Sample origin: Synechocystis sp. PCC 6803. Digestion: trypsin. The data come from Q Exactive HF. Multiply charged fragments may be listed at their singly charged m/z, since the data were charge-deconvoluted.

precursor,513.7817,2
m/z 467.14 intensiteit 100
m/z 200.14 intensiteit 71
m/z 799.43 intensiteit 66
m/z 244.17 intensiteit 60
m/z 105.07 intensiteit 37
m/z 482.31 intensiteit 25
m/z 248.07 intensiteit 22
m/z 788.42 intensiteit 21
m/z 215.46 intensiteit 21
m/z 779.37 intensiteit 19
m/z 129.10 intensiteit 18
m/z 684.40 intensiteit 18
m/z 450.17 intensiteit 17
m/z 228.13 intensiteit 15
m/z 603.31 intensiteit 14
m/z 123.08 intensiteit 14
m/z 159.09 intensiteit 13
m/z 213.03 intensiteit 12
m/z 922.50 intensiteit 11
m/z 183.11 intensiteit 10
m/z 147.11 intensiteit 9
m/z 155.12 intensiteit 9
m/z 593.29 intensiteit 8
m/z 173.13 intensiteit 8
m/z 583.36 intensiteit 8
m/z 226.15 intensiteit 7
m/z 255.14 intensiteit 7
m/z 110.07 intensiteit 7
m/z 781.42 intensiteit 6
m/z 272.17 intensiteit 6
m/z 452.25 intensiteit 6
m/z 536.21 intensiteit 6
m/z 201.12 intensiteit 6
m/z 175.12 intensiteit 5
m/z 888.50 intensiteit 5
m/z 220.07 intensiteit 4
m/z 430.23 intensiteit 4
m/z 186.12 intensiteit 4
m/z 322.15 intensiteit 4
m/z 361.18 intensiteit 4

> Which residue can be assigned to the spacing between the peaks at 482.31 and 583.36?
Gap of 101.05 observed, consistent with residue mass 101.05 for threonine (T).

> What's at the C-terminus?
Arginine (R)

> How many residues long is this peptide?
Residues: 9.

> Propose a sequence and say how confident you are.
{"NIDTTPIPR": "99%"}

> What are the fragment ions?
{"a2": 200.14, "y7": 799.43, "y4": 482.31, "y6": 684.40, "b2": 228.13, "y5": 583.36, "y2-NH3": 255.14, "y7-H2O": 781.42, "y2": 272.17, "y1": 175.12}